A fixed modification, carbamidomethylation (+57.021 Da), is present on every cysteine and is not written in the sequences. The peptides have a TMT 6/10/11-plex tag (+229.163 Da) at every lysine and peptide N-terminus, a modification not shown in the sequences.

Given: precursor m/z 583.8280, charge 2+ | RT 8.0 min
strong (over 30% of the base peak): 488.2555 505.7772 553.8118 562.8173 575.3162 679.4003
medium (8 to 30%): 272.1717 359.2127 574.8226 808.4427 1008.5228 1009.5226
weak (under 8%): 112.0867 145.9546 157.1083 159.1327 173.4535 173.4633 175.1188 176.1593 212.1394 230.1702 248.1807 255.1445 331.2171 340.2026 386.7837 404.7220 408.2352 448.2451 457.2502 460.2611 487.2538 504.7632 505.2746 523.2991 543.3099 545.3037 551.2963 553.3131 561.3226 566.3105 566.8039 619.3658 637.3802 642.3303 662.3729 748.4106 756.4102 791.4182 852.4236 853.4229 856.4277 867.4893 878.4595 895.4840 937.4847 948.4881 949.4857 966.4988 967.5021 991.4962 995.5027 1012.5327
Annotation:
175.1188  y1 +R
272.1717  y2 +P
679.4003  y6
340.2026  y6(2+)
808.4427  y7 +E
404.7220  y7(2+)
359.2127  b1 +E
488.2555  b2 +E
642.3303  b4 +PG
895.4840  b6 +PR
448.2451  b6(2+)
157.1083  y1-H2O
255.1445  y2-NH3
662.3729  y6-NH3
791.4182  y7-NH3
878.4595  b6-NH3
331.2171  a1
460.2611  a2
867.4893  a6
574.8226  precursor-H2O(2+)
575.3162  precursor-NH3(2+)
408.2352  int PGPR
112.0867  imm. R-NH3
230.1702  cleaved tag
Putative peptide: EEPGPRPR
Reliability: 95%
Alternative assignments: none
Chemical formula: C47[13C]4H84N15[15N]O15
Calculated monoisotopic mass: 1165.6407 Da
Intensity explained: 48%
Bond coverage: 5 of 7
Protein match: Protein phosphatase Slingshot homolog 3 (SSH3, Q8TE77)

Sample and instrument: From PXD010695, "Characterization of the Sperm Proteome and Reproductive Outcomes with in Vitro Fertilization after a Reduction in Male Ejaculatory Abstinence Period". organism=Homo sapiens. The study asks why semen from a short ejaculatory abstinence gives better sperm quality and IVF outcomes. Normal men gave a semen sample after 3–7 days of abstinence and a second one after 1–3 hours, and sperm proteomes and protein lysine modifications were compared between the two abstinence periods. Experimental condition: material: sperm from semen; clinical group: normal. Cleaved with trypsin. Spectra were acquired by HCD fragmentation; the instrument was Orbitrap Fusion.